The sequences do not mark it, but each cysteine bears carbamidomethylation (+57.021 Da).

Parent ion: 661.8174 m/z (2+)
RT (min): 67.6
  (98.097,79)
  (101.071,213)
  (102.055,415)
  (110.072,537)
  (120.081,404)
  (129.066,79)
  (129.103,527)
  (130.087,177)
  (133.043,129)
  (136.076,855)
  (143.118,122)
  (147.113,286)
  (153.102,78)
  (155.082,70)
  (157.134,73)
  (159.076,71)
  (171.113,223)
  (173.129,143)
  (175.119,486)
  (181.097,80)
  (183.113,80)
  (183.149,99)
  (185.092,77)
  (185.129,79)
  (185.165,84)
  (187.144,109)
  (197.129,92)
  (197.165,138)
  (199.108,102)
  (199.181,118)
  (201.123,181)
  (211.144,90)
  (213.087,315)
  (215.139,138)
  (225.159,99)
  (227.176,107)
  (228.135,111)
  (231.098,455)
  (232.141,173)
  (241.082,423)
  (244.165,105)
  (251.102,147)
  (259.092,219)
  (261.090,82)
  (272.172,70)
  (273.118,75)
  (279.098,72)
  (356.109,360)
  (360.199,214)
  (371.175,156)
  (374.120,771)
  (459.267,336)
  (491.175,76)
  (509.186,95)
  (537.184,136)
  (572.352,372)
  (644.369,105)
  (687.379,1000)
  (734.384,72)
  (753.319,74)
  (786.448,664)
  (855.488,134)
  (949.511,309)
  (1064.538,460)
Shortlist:
#1 [Acetyl]-SEDYVDIVQGR, 85%
#2 other, 15%
Formula: C56H87N15O22 | Error: +4.0 ppm | Share of listed intensity explained: 58% | Cleavages seen: 9 of 10 | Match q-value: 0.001 | Source protein: Procollagen-lysine,2-oxoglutarate 5-dioxygenase 1 (PLOD1, Q02809) | Protein positions: 431-441 | Observed mass: 1321.620 Da | Residues the ladder does not order: S1-E2
Annotated peaks: imm(Q) 101.071; a1+ 102.055; imm(Y) 136.076; y1+ 175.119; internal VQ 228.135; a2+ 231.098; y2+ 232.141; b2-H2O+ 241.082; internal DY-CO 251.102; b2+ 259.092; internal DY 279.098; b3-H2O+ 356.109; y3+ 360.199; b3+ 374.120; y4+ 459.267; a4+ 509.186; b4+ 537.184; y5+ 572.352; y6+ 687.379; y7+ 786.448; y8+ 949.511; y9+ 1064.538

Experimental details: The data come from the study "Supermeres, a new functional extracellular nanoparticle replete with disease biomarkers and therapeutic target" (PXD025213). The sample was taken from Homo sapiens. The proteins were cleaved with trypsin. Fragment spectra were generated by HCD and measured on Q Exactive Plus.